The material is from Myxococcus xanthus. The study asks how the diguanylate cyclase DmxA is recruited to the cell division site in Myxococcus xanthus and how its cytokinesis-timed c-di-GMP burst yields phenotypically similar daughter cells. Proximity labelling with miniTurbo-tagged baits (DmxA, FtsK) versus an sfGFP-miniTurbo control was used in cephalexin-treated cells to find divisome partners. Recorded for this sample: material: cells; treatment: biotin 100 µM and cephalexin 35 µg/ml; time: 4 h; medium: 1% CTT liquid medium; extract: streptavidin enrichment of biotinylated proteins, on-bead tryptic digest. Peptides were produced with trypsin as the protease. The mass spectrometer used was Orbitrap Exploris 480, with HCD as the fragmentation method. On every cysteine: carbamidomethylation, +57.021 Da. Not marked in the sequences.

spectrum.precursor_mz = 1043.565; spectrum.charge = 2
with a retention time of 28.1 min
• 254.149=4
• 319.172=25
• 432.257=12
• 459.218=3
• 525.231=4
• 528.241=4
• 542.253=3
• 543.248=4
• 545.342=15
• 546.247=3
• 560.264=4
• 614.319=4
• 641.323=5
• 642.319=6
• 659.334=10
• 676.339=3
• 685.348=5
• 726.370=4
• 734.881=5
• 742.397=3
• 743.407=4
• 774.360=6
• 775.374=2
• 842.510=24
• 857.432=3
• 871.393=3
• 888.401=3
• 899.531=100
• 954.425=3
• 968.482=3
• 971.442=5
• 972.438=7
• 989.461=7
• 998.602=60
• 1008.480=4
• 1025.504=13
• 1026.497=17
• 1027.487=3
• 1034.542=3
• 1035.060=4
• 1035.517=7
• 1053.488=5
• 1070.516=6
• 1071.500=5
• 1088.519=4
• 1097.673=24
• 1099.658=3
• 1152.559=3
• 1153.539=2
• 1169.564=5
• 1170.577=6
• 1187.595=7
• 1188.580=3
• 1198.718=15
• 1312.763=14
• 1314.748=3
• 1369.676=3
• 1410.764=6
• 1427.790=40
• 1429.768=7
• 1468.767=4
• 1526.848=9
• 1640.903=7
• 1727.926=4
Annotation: y_3 at 319.17; y_4 at 432.26; y_5 at 545.34; y_8 at 842.51; y_9 at 899.53; y_10 at 998.60; y_11 at 1097.67; y_12 at 1198.72; y_13 at 1312.76; y_14 at 1427.79; y_15 at 1526.85; y_16 at 1640.90; y_17 at 1727.93; b_6 at 560.26; b_7 at 659.33; b_8 at 774.36; b_9 at 888.40; b_10 at 989.46; b_11 at 1088.52; b_12 at 1187.60; y_14-NH3 at 1410.76; b_3-H2O at 254.15; b_6-H2O at 542.25; b_6-NH3 at 543.25; b_7-H2O at 641.32; b_7-NH3 at 642.32; b_9-NH3 at 871.39; b_10-H2O at 971.44; b_10-NH3 at 972.44; b_11-H2O at 1070.52; b_11-NH3 at 1071.50; b_12-H2O at 1169.56; b_12-NH3 at 1170.58; precursor-H2O++ at 1034.54; precursor-NH3++ at 1035.06
Peptide: LSASSNVDNTVVGPSILISGR
Confidence: secure
Modifications: none; Formula: C88H152N26O32; Calculated mass: 2085.1066 Da; Share of listed intensity explained: 78%; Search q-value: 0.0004; Species: Myxococcus xanthus; Precursor neutral mass: 2085.115 Da; Residues the ladder does not order: L1-S4, P14-I16, S19-R21